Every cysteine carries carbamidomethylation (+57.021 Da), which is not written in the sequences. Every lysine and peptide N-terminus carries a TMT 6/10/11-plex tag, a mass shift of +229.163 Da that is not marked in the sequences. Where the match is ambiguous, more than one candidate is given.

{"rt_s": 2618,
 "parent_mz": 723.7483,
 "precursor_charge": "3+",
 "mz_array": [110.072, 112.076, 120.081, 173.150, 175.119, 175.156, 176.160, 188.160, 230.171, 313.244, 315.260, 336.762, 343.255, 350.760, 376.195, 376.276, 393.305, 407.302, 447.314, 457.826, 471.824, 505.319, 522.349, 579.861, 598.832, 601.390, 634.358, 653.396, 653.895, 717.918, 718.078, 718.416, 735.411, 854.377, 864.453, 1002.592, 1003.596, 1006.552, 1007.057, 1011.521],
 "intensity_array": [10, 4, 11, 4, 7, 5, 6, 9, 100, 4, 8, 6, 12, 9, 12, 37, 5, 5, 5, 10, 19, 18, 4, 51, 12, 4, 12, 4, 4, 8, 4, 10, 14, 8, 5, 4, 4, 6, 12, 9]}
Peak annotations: 120.08 imm F, 230.17 tag ion, 315.26 a1, 343.26 b1, 350.76 b2 2+, 376.28 y1, 407.30 b3 2+, 471.82 b4 2+, 505.32 y2, 522.35 b5 2+, 579.86 b6 2+, 634.36 y3, 653.40 b7 2+, 653.90 b7 2+ isotope, 717.92 b8 2+, 718.08 precursor-NH3 3+, 718.42 precursor-NH3 3+ isotope, 735.41 y4, 864.45 y5, 1011.52 y6
Leading candidate: IKLETDFETEEK
Confidence: 0.99
Not ruled out: n/a
Chemical formula: C89[13C]12H164N17[15N]3O31
Precursor mass error: +2.1 ppm
Matched intensity: 71%
Bond coverage: 11 of 11
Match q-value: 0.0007
From protein: Zinc finger FYVE domain-containing protein 16 (Zfyve16, Q80U44)
Position in protein: 1402-1413
Organism: Mus musculus
Precursor neutral mass: 2168.223 Da
Residues the ladder does not order: none

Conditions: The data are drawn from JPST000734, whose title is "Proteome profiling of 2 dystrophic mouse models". This one is from Mus musculus. Experimental condition: strain: C57BL/6 background; material: tibialis anterior muscle; health: mixed: healthy and Duchenne muscular dystrophy models; multiplexed genotypes: wild type, mdx, mdx52 (3 mice each); fraction: IEF fraction 42. enzyme=trypsin. The instrument was Q Exactive, and the fragmentation method was HCD.